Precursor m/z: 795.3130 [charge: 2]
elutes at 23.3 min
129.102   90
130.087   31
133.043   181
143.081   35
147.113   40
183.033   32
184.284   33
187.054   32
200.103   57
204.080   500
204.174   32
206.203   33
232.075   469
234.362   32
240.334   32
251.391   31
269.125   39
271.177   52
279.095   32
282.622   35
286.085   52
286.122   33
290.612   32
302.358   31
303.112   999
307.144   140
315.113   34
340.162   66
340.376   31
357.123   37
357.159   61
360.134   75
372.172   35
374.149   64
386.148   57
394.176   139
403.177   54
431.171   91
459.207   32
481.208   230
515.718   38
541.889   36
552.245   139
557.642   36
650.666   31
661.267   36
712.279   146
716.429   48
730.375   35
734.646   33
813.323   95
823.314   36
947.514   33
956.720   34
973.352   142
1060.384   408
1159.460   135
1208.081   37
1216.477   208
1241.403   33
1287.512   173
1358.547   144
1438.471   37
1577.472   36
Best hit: C[Carbamidomethyl]AAAGVSC[Carbamidomethyl]TC[Carbamidomethyl]ASSC[Carbamidomethyl]K
Probability correct: 99%
Other contenders: none found
Error: +0.8 ppm
Source protein: Metallothionein-1G (MT1G, P13640)
Taxon: Homo sapiens
Neutral mass: 1588.611 Da
Order taken from the database: C1-A2
Peak labels:
129.102   90 (y1-H2O)
130.087   31 (y1-NH3)
133.043   181 (a1)
143.081   35 (int AA)
147.113   40 (y1)
183.033   32 (none)
184.284   33 (none)
187.054   32 (none)
200.103   57 (int AAG)
204.080   500 (a2)
204.174   32 (none)
206.203   33 (none)
232.075   469 (b2)
234.362   32 (none)
240.334   32 (none)
251.391   31 (none)
269.125   39 (none)
271.177   52 (none)
279.095   32 (none)
282.622   35 (none)
286.085   52 (none)
286.122   33 (none)
290.612   32 (none)
302.358   31 (none)
303.112   999 (b3)
307.144   140 (y2)
315.113   34 (none)
340.162   66 (none)
340.376   31 (none)
357.123   37 (none)
357.159   61 (none)
360.134   75 (none)
372.172   35 (none)
374.149   64 (b4)
386.148   57 (none)
394.176   139 (y3)
403.177   54 (a5)
431.171   91 (b5)
459.207   32 (none)
481.208   230 (y4)
515.718   38 (none)
541.889   36 (none)
552.245   139 (y5)
557.642   36 (none)
650.666   31 (none)
661.267   36 (none)
712.279   146 (y6)
716.429   48 (none)
730.375   35 (none)
734.646   33 (none)
813.323   95 (y7)
823.314   36 (none)
947.514   33 (none)
956.720   34 (none)
973.352   142 (y8)
1060.384   408 (y9)
1159.460   135 (y10)
1208.081   37 (none)
1216.477   208 (y11)
1241.403   33 (none)
1287.512   173 (y12)
1358.547   144 (y13)
1438.471   37 (none)
1577.472   36 (none)

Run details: The sample originates from Homo sapiens. The sample: clinical group: histologically normal; time: fetal; material: liver; extract: basic reversed-phase peptide fractionation; method: basic reversed-phase fractionation, LTQ Orbitrap Elite; fraction: 12. Frag. method: HCD.